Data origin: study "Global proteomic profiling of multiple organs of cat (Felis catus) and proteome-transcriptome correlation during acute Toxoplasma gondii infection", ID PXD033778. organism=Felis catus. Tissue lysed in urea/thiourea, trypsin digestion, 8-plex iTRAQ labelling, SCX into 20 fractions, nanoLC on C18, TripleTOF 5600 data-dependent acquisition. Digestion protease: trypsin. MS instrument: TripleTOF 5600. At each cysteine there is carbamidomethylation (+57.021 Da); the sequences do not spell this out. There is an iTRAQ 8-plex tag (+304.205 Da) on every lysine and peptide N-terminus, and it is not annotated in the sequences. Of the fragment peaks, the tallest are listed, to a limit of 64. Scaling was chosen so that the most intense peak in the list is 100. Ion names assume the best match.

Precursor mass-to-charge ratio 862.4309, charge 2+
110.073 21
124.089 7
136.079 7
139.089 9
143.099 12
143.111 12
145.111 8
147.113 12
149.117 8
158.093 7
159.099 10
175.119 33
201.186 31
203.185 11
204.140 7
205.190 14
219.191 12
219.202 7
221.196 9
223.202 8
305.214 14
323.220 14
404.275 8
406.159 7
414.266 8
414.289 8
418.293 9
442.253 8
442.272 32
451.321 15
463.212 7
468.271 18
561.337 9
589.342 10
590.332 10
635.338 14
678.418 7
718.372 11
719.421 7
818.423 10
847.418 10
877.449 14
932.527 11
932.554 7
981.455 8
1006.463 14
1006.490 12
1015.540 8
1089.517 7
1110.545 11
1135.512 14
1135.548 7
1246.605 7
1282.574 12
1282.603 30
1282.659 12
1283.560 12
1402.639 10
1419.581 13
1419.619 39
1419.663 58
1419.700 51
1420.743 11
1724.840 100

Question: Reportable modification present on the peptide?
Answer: No.

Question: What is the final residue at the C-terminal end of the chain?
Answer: R (arginine).

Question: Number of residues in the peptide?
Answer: The peptide is 11 residues long.

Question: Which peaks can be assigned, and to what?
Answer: 175.119 is y1 +R; 877.449 is y7; 1006.490 is y8 +E; 1282.603 is y10 +FE; 442.272 is b1 +H; 589.342 is b2 +F; 158.093 is y1-NH3; 406.159 is int FEE; 110.073 is immonium H; 305.214 is intact tag

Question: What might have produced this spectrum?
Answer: HFEELETIMDR
How sure: 0.99